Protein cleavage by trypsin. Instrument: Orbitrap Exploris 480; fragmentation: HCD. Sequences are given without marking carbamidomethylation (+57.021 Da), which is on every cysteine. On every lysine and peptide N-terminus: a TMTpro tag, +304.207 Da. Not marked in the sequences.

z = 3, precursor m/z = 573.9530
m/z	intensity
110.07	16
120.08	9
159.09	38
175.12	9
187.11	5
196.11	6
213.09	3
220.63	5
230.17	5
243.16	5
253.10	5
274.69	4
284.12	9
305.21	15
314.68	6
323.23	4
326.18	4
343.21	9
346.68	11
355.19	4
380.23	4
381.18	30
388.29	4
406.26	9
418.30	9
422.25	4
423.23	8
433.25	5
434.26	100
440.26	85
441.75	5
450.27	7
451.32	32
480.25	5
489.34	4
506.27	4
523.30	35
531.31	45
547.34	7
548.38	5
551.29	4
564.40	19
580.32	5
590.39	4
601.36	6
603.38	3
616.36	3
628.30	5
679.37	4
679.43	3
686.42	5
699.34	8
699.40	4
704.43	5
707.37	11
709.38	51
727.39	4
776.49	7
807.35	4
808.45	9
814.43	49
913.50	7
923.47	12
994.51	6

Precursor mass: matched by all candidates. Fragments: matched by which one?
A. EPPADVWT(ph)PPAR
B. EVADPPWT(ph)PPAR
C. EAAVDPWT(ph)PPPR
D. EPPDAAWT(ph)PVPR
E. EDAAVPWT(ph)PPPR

Answer: A (EPPADVWT(ph)PPAR).

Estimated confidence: 99%
Fragment matches: {"175.12": "y1", "343.21": "y3", "440.26": "y4", "220.63": "y4^2", "807.35": "y6", "434.26": "b1", "531.31": "b2", "699.40": "b4", "814.43": "b5", "913.50": "b6", "326.18": "y3-NH3", "422.25": "y4-H2O", "423.23": "y4-NH3", "523.30": "y5-H3PO4", "709.38": "y6-H3PO4", "355.19": "y6-H3PO4^2", "808.45": "y7-H3PO4", "923.47": "y8-H3PO4", "994.51": "y9-H3PO4", "406.26": "a1", "284.12": "int PAD", "381.18": "int PPAD", "480.25": "int PPADV", "159.09": "immonium W", "305.21": "cleaved tag"}